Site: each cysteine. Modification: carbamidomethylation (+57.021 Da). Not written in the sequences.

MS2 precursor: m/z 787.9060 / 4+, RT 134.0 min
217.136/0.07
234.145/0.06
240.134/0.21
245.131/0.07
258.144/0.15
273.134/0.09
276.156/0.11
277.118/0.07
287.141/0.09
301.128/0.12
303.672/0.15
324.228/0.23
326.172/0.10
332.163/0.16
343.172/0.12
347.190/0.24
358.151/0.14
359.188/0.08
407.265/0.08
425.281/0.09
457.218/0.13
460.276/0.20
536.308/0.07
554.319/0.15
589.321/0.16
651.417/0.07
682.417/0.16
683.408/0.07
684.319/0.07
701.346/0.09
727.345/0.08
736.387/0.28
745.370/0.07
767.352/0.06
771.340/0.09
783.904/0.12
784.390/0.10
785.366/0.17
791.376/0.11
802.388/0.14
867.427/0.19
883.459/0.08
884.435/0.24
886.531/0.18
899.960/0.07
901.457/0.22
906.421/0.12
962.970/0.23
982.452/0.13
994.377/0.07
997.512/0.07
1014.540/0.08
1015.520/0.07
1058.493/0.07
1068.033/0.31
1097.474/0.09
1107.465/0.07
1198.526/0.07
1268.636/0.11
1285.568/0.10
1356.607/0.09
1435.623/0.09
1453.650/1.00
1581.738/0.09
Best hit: SLMINWGVIPILTEKPASTDDMFEIAEK, firm
Formula: C142H226N32O44S2; Monoisotopic mass: 3147.5872 Da; Error: +2.4 ppm; Intensity explained: 73%; Bond coverage: 20 of 27; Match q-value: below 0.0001; Stretches of unproven order: S1-M3, I4-W6, P10-I11, T13-E14, E27-K28
Fragment matches:
mz,ion
217.136,int LM-CO
245.131,int LM
258.144,y_2-H2O
273.134,int NW-CO
276.156,y_2
277.118,int FE
301.128,int NW
324.228,int IPI
332.163,b_3
347.190,y_3
358.151,int NWG
457.218,int NWGV
460.276,y_4
554.319,int PILTE
589.321,y_5
682.417,int PILTEK
736.387,y_6
745.370,b_6
784.390,b_7-H2O
785.366,b_7-NH3
791.376,y_14^2
802.388,b_7
867.427,y_7
883.459,b_8-H2O
884.435,b_8-NH3
901.457,b_8
906.421,y_16^2
962.970,y_17^2
982.452,y_8
997.512,b_9-NH3
1014.540,b_9
1068.033,y_19^2
1097.474,y_9
1198.526,y_10
1285.568,y_11
1356.607,y_12
1435.623,y_13-H2O
1453.650,y_13
1581.738,y_14

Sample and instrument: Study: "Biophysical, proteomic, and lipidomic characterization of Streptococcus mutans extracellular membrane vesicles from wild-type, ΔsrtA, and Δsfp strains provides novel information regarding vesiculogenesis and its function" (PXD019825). The specimen is from Streptococcus mutans serotype C. Sample conditions: material: cytoplasmic membrane; medium: Terleckyj defined medium; genotype: wild type. Proteolysis: trypsin. The data come from Q Exactive HF.